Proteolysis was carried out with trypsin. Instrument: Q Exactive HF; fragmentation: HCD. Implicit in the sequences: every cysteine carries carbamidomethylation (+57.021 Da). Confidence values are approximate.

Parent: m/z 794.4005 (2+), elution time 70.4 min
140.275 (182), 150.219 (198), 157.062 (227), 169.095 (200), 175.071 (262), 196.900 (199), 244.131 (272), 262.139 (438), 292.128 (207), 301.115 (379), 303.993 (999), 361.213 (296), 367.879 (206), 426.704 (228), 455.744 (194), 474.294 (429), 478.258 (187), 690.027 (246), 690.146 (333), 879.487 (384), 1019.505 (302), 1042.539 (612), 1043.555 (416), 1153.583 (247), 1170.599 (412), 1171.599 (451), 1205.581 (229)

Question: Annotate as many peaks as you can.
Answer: 157.062 is b(2)-H2O | 175.071 is b(2) | 244.131 is y(2)-H2O | 262.139 is y(2) | 292.128 is int. QY | 301.115 is b(4)-H2O | 361.213 is y(3) | 474.294 is y(4) | 879.487 is y(7) | 1042.539 is y(8) | 1153.583 is y(9)-NH3 | 1170.599 is y(9) | 1171.599 is y(9) 13C

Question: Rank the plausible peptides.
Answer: SSSGVQYEYILVDK - secure

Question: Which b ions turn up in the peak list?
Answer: b2.